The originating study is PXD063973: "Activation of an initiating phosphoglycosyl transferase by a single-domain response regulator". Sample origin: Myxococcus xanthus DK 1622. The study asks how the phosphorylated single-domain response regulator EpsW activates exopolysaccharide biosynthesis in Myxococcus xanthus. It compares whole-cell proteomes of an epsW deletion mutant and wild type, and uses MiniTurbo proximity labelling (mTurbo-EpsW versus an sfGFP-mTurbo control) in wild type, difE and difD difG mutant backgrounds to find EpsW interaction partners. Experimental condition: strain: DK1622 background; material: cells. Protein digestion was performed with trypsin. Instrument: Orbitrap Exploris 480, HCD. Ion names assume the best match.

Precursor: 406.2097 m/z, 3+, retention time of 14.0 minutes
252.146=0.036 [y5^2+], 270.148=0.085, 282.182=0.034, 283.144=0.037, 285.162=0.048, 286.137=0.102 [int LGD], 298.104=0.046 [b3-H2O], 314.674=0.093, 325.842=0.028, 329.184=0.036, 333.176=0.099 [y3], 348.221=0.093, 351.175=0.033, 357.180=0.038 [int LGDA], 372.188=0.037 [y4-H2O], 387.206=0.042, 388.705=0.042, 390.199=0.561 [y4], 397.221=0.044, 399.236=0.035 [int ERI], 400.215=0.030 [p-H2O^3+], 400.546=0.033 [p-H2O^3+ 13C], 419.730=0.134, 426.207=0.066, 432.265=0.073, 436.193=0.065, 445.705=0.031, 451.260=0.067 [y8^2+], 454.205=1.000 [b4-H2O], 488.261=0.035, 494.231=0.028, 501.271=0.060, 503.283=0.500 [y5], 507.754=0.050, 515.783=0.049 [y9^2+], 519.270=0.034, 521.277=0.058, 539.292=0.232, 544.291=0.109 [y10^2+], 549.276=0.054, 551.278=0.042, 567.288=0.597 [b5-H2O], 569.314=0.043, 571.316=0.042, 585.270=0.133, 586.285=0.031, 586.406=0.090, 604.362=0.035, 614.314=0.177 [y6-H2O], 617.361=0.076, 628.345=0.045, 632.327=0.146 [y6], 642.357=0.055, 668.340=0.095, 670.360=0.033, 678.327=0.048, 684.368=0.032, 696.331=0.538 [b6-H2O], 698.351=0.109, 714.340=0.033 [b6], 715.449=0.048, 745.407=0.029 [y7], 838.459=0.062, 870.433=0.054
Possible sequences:
* EGERIELGDAK, near certain, 99%
Elemental formula: C50H85N15O20 | Mass error: -1.9 ppm | Explained intensity: 62% | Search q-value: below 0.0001 | Protein's organism: Myxococcus xanthus | Neutral mass: 1215.607 Da